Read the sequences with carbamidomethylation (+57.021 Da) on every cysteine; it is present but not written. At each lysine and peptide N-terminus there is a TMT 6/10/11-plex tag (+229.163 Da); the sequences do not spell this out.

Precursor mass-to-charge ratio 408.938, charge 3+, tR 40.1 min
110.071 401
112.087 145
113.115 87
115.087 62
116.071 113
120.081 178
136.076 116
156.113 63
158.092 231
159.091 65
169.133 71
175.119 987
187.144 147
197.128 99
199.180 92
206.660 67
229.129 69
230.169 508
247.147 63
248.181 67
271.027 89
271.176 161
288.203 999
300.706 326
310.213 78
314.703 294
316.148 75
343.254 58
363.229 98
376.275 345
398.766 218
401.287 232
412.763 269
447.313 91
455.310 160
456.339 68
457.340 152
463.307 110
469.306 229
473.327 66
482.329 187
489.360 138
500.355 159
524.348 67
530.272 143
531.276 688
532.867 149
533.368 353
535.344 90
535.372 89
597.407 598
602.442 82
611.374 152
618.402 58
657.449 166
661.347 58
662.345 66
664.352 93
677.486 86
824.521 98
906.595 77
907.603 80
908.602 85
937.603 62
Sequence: RIEPVLIR
Certainty: 98%
Modified residues: only the fixed ones
Molecular formula: C53[13C]4H102N15[15N]O13
Share of listed intensity explained: 49%
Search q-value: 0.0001
Assignments: 112.09 immonium R-NH3, 158.09 y1-NH3, 169.13 int PV-CO, 175.12 y1, 197.13 int PV, 230.17 whole tag, 271.18 y2-NH3, 288.20 y2, 310.21 int PVL, 314.70 b3++, 363.23 b4++, 401.29 y3, 412.76 b5++, 469.31 b6++, 482.33 b2-NH3, 500.36 y4, 597.41 y5, 611.37 b3-NH3, 824.52 b5, 937.60 b6

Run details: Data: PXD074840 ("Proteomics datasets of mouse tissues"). Sampled organism(s): Mus musculus. Conditions of this sample: strain: C57BL/6N; sex: male and female mixed in TMT set. The digestion used trypsin. Acquisition details: instrument Orbitrap Exploris 240, fragmentation HCD.